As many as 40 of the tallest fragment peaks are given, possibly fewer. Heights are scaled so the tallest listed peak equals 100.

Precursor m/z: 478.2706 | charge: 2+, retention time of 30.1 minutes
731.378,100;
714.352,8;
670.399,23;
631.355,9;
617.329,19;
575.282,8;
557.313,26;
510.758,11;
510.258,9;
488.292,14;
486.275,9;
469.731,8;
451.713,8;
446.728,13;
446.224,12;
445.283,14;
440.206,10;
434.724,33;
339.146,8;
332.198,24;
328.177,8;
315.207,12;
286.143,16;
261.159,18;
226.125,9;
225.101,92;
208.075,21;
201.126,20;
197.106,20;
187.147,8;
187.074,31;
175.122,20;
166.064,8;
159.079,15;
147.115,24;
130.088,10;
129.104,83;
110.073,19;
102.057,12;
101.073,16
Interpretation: DAVIAGNPAK (0.99)
Chemical formula: C41H70N12O14 | Theoretical neutral mass: 954.5134 Da | Precursor error: +13.8 ppm | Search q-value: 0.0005 | Protein: Acetyltransferase (CKN69_04965, A0A5F0N365) | Precursor neutral mass: 954.527 Da | Stretches of unproven order: D1-A2, G6-N7, P8-A9
Annotation: 147.115 -> y1+ | 315.207 -> y3+ | 486.275 -> y5+ | 557.313 -> y6+ | 670.399 -> y7+ | 187.074 -> b2+ | 286.143 -> b3+ | 129.104 -> y1-H2O+ | 130.088 -> y1-NH3+ | 201.126 -> y2-NH3+ | 159.079 -> a2+

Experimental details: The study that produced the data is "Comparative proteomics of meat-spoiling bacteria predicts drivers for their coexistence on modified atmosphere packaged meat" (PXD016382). Experimental condition: material: bacterial cells; medium: meat simulation medium; time: exponential growth phase. The protease here was trypsin. Mass spectrometer Q Exactive HF-X, fragmentation HCD.